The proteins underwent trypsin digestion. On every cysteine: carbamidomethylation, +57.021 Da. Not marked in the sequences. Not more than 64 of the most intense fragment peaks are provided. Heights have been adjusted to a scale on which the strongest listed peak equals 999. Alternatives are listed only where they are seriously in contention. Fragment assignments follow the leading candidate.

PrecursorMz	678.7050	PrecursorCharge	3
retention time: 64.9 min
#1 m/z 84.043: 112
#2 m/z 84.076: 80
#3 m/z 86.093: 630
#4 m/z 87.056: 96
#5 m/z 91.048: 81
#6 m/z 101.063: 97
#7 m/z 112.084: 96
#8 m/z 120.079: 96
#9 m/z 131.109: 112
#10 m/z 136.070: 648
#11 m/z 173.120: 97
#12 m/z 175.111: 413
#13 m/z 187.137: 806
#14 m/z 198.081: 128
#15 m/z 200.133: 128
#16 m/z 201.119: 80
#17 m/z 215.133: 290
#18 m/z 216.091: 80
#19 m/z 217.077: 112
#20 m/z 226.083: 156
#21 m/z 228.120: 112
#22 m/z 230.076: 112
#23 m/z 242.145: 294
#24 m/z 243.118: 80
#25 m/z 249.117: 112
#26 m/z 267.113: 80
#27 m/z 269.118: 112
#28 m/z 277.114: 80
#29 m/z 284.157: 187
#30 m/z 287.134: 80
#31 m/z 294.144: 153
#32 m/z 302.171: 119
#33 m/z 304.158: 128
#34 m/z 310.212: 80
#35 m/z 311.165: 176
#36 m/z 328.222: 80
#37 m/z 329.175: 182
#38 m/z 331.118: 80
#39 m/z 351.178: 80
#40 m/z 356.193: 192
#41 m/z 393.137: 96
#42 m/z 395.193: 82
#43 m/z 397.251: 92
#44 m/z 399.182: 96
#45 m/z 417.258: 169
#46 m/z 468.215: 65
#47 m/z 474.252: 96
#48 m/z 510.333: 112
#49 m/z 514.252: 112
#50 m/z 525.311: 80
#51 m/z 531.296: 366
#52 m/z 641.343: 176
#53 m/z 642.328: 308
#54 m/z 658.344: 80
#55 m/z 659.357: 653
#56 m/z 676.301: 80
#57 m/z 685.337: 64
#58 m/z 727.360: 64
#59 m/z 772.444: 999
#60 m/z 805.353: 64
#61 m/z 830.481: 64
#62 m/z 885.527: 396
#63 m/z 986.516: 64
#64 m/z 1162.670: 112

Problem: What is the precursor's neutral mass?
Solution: The value is 2033.093 Da, the product of (m/z − 1.00728) and 3.

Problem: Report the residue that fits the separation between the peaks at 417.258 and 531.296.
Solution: Gap of 114.038 observed, consistent with residue mass 114.043 for asparagine (N).

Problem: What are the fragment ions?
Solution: y2 at 304.16 | y3 at 417.26 | y4 at 531.30 | y5 at 659.36 | y6 at 772.44 | y7 at 885.53 | y9 at 1162.67 | b2 at 215.13 | b3 at 328.22 | b9 at 986.52 | y2-NH3 at 287.13 | y4-NH3 at 514.25 | y5-H2O at 641.34 | y5-NH3 at 642.33 | b3-H2O at 310.21 | b5-H2O at 525.31 | a2 at 187.14 | internal DN at 230.08 | internal SIT at 302.17 | internal LQN at 356.19 | Imm-E-H2O at 84.04 | Imm-N at 87.06

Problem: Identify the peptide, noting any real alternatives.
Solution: TILQSITDNYLLQNIER
How sure: very strong